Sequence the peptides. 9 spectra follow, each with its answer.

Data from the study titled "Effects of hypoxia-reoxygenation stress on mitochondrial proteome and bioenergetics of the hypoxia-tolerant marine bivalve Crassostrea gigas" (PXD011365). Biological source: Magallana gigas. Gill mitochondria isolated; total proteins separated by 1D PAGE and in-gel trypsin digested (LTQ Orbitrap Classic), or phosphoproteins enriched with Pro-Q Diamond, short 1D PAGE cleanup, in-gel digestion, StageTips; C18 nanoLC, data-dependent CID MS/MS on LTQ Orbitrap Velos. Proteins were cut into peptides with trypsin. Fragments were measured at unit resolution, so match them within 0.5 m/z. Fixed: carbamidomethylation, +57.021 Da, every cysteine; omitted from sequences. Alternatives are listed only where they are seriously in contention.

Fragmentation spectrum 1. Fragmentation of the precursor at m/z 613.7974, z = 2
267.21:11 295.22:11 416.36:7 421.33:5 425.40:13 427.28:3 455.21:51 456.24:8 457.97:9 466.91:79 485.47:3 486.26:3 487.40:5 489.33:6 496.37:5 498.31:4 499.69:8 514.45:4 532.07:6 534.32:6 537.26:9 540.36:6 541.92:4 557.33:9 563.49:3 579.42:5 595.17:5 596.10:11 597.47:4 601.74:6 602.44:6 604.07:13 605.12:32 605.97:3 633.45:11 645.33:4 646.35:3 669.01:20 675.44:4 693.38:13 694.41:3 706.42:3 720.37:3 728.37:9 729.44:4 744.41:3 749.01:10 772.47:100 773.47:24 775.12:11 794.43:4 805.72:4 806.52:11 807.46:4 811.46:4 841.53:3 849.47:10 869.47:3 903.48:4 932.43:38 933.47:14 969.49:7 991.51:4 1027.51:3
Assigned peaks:
y4+: 489.33
y6+ +SV: 675.44
y7+ +P: 772.47
y8+ +C: 932.43
y8++: 466.91
b2+ +FF: 295.22
b3+ +C: 455.21
y8-H2O++: 457.97
b4-H2O+: 534.32
b6-H2O+: 720.37
a2+: 267.21
a3+: 427.28
prec-H2O++: 605.12
b3+ 13C: 456.24
y7+ 13C: 773.47
Putative IDs:
1) FFCPSVNVEK (prob. 0.99)
Modified residues: only the fixed ones; Elemental formula: C56H83N13O16S; Bond coverage: 4 of 9; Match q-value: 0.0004

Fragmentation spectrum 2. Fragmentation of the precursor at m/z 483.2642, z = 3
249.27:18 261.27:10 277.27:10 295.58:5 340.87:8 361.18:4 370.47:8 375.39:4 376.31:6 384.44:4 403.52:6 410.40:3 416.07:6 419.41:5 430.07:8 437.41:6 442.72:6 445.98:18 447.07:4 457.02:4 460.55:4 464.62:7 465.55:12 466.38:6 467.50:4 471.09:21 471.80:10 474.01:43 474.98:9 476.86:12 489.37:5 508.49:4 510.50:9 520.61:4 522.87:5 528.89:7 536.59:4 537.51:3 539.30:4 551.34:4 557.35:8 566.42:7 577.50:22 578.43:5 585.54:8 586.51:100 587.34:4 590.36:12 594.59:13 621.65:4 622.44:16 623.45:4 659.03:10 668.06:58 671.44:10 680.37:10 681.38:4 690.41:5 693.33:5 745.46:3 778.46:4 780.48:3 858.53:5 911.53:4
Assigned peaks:
y2+ +NK: 261.27
y3+ +D: 376.31
y4+ +I: 489.37
y5+ +T: 590.36
y11++: 586.51
y12++ +Y: 668.06
y12+++: 445.98
b2+ +IY: 277.27
b7+: 745.46
b8+ +L: 858.53
b8++: 430.07
b11++ +TID: 594.59
y11-H2O++: 577.50
y12-H2O++: 659.03
b11-H2O++: 585.54
a2+: 249.27
Putative IDs:
1) IYDKPAGLTIDNK (prob. 0.99)
Modified residues: none; Elemental formula: C65H106N16O21; Bond coverage: 7 of 12; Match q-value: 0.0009

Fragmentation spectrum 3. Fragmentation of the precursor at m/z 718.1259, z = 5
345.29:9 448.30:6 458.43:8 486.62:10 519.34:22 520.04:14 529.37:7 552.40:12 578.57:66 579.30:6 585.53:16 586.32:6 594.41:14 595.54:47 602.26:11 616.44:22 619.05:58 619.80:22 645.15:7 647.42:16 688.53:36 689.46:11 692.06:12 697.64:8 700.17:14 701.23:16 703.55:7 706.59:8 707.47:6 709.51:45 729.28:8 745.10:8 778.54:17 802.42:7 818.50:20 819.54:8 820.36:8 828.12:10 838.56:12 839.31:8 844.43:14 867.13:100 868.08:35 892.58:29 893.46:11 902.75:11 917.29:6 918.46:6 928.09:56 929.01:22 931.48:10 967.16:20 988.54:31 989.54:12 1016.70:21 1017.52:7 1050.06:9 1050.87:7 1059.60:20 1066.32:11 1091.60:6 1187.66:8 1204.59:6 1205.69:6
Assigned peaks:
y4+: 520.04
y11++: 688.53
y12++ +I: 745.10
y13++ +F: 818.50
y14++ +P: 867.13
y15++ +A: 902.75
y15+++: 602.26
y16++ +E: 967.16
y16+++: 645.15
y17++ +V: 1016.70
y18++ +V: 1066.32
b12++: 778.54
b13++ +V: 828.12
b14+++ +E: 595.54
b15++ +A: 928.09
b15+++: 619.05
b17++ +PF: 1050.06
y14+++ or b9++: 578.57
b14++ or y7+: 892.58
Putative IDs:
1) VHCFMDHDNHYVVEAPFIPKEEDQEMELK (prob. 0.90)
Modified residues: only the fixed ones; Elemental formula: C158H232N40O50S3; Bond coverage: 9 of 28; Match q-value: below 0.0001

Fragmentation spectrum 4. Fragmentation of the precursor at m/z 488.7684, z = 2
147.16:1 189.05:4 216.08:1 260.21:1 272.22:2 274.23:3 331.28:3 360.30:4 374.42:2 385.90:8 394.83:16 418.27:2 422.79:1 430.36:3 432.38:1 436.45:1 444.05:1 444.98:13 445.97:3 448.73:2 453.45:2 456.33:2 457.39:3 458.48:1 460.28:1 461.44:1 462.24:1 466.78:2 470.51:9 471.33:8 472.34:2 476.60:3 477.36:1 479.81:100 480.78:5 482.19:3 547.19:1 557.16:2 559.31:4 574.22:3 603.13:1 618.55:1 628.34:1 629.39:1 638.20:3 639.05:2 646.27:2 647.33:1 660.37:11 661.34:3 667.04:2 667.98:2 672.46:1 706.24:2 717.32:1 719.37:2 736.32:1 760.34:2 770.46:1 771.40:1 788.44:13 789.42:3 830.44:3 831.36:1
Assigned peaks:
y3+ +ALK: 331.28
y4+ +V: 430.36
y5+ +E: 559.31
y6+ +T: 660.37
y7+ +Q: 788.44
y7++: 394.83
b2+ +ST: 189.05
b8+: 830.44
prec-H2O++: 479.81
y6+ 13C: 661.34
y7+ 13C: 789.42
b8+ 13C: 831.36
Putative IDs:
1) STQTEVALK (prob. 0.99)
Modified residues: none; Elemental formula: C41H73N11O16; Bond coverage: 6 of 8; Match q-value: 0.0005

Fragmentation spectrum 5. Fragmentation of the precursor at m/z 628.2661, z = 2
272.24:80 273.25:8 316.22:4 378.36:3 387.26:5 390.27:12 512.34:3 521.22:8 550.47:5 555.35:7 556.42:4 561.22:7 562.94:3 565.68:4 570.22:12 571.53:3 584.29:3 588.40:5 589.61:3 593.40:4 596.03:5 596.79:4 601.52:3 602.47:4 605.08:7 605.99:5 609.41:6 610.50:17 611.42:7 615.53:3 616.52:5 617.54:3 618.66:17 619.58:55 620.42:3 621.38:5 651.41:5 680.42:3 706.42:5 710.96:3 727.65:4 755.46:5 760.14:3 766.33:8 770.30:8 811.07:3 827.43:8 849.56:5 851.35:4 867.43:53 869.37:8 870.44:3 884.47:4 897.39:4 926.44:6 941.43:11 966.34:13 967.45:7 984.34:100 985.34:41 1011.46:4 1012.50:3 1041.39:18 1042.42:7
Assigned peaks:
y2+ +PR: 272.24
y3+ +D: 387.26
y6+ +DTY: 766.33
y7+ +C: 926.44
y8+ +D: 1041.39
y8++: 521.22
b6+: 706.42
b7+ +Y: 869.37
b8+ +D: 984.34
b7-H2O+: 851.35
b8-H2O+: 966.34
prec-H2O++: 619.58
b7+ 13C: 870.44
b8-H2O+ 13C: 967.45
b8+ 13C: 985.34
y8+ 13C: 1042.42
Putative IDs:
1) LTDCDTYDPR (prob. 0.99)
Modified residues: only the fixed ones; Elemental formula: C51H78N14O21S; Bond coverage: 6 of 9; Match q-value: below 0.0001

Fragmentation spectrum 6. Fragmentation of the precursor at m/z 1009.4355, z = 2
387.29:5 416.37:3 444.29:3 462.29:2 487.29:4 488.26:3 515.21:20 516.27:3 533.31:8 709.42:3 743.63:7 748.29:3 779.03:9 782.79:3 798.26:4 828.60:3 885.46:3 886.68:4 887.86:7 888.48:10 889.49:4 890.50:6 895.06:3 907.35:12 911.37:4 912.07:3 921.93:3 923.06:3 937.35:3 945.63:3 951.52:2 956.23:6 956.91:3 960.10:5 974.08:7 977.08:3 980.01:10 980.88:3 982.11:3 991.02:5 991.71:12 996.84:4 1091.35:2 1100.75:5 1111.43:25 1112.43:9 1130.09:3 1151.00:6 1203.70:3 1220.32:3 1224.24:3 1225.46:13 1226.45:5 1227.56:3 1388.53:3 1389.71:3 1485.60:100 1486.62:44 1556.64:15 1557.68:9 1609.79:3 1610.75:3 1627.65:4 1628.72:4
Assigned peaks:
y6+: 798.26
y7+ +S: 885.46
y9+ +PE: 1111.43
y10+ +N: 1225.46
y11+ +Y: 1388.53
y12+ +P: 1485.60
y13+ +A: 1556.64
y13++: 779.03
y14+ +A: 1627.65
y15++ +F: 887.86
y16++ +V: 937.35
b5+: 462.29
b6+ +A: 533.31
b9+ +PYN: 907.35
b5-H2O+: 444.29
b6-H2O+: 515.21
y9+ 13C: 1112.43
y10+ 13C: 1226.45
y12+ 13C: 1486.62
y13+ 13C: 1557.68
y14+ 13C: 1628.72
Putative IDs:
1) GSVFAAPYNPESDDEYEK (prob. 0.99)
Modified residues: none; Elemental formula: C89H124N20O34; Bond coverage: 10 of 17; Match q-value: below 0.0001

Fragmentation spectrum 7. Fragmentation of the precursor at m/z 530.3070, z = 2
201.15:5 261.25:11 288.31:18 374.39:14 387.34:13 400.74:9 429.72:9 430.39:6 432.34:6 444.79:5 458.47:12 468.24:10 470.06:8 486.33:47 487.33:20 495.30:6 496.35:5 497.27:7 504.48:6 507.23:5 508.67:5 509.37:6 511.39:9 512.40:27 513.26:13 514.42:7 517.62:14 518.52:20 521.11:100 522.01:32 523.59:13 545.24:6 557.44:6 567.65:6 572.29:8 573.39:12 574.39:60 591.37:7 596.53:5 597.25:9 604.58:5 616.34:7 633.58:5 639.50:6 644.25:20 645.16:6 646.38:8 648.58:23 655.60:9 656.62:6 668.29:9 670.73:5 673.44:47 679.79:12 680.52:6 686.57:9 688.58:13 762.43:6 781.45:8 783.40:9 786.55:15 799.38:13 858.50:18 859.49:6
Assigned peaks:
y2+ +NK: 261.25
y3+ +L: 374.39
y4+ +I: 487.33
y5+ +S: 574.39
y6+ +V: 673.44
y7+ +L: 786.55
y8++ +E: 458.47
b4+: 387.34
b5+ +V: 486.33
b6+ +S: 573.39
b7+ +I: 686.57
b8+ +L: 799.38
y5-NH3+: 557.44
b5-H2O+: 468.24
b8-H2O+: 781.45
prec-H2O++: 521.11
Putative IDs:
1) GSELVSILNK (prob. 0.99)
Modified residues: none; Elemental formula: C46H82N12O16; Bond coverage: 7 of 9; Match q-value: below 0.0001

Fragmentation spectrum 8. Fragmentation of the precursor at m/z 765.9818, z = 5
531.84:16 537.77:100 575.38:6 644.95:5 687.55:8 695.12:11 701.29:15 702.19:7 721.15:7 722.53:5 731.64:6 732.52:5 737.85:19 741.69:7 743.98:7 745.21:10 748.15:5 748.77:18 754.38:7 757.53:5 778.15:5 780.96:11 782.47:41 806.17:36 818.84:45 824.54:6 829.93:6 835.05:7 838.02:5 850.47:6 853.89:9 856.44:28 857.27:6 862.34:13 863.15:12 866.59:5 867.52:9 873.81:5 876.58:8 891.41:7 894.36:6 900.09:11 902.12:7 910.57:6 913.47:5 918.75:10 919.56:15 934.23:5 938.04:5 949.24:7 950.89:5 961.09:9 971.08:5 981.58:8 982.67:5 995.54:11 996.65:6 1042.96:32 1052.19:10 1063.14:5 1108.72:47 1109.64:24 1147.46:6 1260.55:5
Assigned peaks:
y14++: 806.17
y16++ +IL: 918.75
y18+++ +NM: 695.12
y19+++ +E: 737.85
y20+++ +E: 780.96
y21+++ +L: 818.84
y22+++ +L: 856.44
b6+: 701.29
b10+: 1147.46
b11+ +I: 1260.55
b17++: 995.54
b18++ +I: 1052.19
b19++ +L: 1108.72
b18-H2O++ or y27+++: 1042.96
b6+ 13C: 702.19
Putative IDs:
1) TEMEPIPFSDILLEENMILPPLHQSVHQESSHK (prob. 0.90)
Modified residues: none; Elemental formula: C169H265N43O54S2; Bond coverage: 10 of 32; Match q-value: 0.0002

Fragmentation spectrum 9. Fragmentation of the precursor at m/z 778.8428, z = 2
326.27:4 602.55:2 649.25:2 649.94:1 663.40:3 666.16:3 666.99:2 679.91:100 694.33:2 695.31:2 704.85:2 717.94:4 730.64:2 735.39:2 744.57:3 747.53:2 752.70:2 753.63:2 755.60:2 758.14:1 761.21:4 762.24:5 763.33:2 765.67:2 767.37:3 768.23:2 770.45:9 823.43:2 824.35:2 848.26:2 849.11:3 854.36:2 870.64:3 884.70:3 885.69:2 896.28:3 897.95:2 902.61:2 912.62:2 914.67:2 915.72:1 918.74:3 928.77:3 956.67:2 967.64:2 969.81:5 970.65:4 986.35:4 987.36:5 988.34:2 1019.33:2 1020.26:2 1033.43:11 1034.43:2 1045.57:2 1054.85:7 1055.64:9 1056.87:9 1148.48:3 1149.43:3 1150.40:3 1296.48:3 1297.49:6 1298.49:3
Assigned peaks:
y7+: 823.43
y8+ +Y: 986.35
y10+ +FY: 1296.48
Putative IDs:
1) LFFYYEDTEDSK (prob. 0.90)
Modified residues: none; Elemental formula: C73H97N13O25; Bond coverage: 3 of 11; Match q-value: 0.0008